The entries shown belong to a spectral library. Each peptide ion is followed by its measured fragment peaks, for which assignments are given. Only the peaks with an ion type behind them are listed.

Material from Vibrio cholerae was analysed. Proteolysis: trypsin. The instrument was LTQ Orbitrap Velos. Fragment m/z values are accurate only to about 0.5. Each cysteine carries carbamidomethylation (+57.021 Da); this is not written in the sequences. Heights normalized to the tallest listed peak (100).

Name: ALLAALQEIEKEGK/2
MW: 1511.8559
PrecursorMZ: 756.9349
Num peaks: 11
440.04 26 b(5)+
553.27 27 b(6)+
608.29 28 y(11)++
664.99 100 y(12)++
747.97 72 parent-H2O++
832.39 31 y(7)+
960.59 24 y(8)+
1073.44 30 y(9)+
1144.55 27 y(10)+
1215.71 24 y(11)+
1309.62 38 b(12)+
Assignment confidence: confident, 99%

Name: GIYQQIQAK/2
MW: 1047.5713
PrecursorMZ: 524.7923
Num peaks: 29
218.06 8 y(2)+
328.14 2 y(3)-H2O+
329.12 2 y(3)-NH3+
334.11 8 b(3)+
346.15 17 y(3)+
439.74 100 y(7)++
459.24 17 y(4)+
460.25 2 y(4)+ 13C
462.15 6 b(4)+
515.96 18 parent-H2O++
573.16 2 b(5)-NH3+
587.27 17 y(5)+
588.20 3 y(5)+ 13C
590.23 11 b(5)+
591.21 2 b(5)+ 13C
686.32 5 b(6)-NH3+
703.30 17 b(6)+
704.24 4 b(6)+ 13C
715.34 22 y(6)+
716.33 4 y(6)+ 13C
814.32 2 b(7)-NH3+
831.37 16 b(7)+
832.36 4 b(7)+ 13C
861.34 2 y(7)-NH3+
878.40 21 y(7)+
879.43 6 y(7)+ 13C
885.25 2 b(8)-NH3+
902.43 10 b(8)+
903.40 3 b(8)+ 13C
Assignment confidence: confident, 99%